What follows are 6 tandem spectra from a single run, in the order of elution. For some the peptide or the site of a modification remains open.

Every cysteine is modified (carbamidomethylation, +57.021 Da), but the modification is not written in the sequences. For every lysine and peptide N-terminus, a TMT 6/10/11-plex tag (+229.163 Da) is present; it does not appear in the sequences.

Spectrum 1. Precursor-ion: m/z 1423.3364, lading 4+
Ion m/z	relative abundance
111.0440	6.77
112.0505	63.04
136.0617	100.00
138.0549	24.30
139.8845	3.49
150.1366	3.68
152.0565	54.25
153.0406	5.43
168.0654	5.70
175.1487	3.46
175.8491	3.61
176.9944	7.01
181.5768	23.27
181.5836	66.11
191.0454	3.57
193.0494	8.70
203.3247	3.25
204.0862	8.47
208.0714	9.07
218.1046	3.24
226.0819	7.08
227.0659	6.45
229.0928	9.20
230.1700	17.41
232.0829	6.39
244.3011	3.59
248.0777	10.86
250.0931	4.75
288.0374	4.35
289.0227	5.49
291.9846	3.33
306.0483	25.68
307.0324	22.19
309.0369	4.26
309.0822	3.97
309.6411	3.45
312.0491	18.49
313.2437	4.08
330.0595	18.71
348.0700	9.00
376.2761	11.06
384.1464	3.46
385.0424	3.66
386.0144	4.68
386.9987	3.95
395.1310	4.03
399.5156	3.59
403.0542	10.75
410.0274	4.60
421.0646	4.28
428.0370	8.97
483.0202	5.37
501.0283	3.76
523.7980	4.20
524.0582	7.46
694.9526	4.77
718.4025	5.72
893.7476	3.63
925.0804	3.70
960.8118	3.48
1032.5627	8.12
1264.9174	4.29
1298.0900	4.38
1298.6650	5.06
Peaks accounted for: -
Top candidate: unknown

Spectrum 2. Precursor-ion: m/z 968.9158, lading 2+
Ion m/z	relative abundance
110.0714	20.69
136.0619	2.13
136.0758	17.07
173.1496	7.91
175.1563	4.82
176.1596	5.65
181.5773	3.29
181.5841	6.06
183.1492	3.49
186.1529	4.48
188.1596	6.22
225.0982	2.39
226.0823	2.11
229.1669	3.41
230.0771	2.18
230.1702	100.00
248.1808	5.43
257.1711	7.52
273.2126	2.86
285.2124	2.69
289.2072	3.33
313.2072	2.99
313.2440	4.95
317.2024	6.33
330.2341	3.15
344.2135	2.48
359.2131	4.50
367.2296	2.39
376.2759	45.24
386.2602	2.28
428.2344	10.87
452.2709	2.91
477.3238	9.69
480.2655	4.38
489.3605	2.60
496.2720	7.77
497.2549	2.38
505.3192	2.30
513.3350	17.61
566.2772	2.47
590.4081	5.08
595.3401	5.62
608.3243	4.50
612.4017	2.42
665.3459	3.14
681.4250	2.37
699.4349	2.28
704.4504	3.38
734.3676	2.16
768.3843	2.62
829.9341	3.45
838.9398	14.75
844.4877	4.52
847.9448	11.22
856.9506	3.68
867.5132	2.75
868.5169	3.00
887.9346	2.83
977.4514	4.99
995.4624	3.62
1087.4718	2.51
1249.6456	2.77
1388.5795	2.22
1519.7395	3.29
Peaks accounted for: -
Top candidate: no reliable match

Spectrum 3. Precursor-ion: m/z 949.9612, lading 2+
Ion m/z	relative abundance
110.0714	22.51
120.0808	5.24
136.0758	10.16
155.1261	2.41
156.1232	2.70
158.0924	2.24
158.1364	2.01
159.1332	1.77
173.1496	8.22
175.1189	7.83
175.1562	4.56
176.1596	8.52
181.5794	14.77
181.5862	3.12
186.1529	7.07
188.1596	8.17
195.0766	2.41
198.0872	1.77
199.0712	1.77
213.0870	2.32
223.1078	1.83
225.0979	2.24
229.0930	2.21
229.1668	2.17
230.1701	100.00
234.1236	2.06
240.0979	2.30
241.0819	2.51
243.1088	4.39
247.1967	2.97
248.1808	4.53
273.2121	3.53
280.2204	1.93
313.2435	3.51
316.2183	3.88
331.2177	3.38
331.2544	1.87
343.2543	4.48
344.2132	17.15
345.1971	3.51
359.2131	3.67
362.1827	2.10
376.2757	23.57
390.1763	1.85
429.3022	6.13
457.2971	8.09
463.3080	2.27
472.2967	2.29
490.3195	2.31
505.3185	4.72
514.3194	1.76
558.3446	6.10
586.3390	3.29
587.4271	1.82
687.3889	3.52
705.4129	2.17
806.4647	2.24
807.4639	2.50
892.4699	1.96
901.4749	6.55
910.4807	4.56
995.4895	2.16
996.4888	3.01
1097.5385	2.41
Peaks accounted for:
mz,ion
376.2757,y1 +K
505.3185,y2 +E
344.2132,b1 +N
457.2971,b2 +L
558.3446,b3 +T
705.4129,b4 +F
806.4647,b5 +T
995.4895,y6-H3PO4
316.2183,a1
429.3022,a2
120.0808,imm F
136.0758,imm Y
230.1701,whole tag
Top candidate: NLTFTYS[+79.9663]EEEK
Reliability: medium
Alternative assignments: NLTFTY[+79.9663]SEEEK (very low)
Positional isomers that this scan does not fully resolve.

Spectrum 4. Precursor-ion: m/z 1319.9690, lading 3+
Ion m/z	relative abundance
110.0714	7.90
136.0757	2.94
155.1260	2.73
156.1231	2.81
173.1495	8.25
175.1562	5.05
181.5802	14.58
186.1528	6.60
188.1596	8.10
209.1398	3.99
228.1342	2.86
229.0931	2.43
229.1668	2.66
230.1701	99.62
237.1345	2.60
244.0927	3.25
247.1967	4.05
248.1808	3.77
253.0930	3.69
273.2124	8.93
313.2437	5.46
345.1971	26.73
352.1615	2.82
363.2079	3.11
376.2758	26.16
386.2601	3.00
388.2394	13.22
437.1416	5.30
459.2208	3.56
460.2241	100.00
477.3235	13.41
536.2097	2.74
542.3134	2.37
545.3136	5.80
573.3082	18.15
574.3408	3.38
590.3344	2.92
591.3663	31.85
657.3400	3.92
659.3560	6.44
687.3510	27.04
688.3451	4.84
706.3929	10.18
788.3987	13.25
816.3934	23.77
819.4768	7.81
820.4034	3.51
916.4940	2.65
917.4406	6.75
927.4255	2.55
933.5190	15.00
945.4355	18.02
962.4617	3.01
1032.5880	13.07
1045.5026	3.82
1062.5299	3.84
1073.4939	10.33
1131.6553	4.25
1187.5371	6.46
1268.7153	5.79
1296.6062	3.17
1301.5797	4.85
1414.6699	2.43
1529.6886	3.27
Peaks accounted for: -
Top candidate: unknown

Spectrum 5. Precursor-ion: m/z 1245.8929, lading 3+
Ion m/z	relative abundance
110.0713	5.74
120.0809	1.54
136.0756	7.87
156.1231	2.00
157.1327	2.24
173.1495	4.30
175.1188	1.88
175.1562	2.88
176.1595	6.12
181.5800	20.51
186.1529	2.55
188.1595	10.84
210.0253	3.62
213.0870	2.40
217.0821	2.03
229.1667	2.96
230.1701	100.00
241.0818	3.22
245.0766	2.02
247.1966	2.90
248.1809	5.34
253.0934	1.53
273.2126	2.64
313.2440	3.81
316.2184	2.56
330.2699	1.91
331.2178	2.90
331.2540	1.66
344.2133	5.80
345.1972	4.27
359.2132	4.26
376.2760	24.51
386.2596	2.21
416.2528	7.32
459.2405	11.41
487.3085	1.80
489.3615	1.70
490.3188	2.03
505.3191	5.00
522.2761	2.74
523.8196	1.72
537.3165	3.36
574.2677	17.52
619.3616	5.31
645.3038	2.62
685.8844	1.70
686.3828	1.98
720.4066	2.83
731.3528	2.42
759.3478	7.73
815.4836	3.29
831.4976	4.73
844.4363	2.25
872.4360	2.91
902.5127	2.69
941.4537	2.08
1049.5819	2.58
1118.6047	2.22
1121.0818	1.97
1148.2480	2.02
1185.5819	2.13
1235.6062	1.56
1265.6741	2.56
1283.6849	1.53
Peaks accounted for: -
Top candidate: not identified

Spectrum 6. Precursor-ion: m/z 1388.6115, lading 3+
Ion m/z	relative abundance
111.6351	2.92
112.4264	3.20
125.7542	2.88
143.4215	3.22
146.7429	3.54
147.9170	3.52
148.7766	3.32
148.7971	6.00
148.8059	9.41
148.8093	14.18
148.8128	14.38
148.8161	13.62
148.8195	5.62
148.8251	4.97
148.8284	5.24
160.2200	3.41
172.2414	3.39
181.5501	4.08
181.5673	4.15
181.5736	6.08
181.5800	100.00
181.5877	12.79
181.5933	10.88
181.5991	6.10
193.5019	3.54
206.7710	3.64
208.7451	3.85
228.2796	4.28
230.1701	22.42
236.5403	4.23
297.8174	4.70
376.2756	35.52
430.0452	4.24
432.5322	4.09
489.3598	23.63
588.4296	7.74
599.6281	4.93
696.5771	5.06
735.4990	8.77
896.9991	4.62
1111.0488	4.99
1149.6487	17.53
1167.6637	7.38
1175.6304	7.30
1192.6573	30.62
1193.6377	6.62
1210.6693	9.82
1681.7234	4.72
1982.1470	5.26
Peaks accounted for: -
Top candidate: unassigned

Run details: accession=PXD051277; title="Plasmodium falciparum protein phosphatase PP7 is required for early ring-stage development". Sampled organism(s): Plasmodium falciparum 3D7. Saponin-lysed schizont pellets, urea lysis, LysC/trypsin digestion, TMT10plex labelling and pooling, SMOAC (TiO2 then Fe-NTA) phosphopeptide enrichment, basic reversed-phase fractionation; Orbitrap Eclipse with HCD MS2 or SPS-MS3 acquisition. Sample conditions: strain: 3D7 DiCre PP7-HA:loxP; material: schizonts (saponin-lysed parasite pellet); medium: RPMI 1640 with Albumax II in human erythrocytes; extract: SMOAC phosphopeptide enrichment, basic reversed-phase fractionation; tmt channels: vehicle (DMSO) vs rapamycin-induced PP7 disruption, 5 each; fraction: fraction 4. Proteins were cut into peptides with trypsin. The instrument was Orbitrap Eclipse, and the fragmentation method was HCD.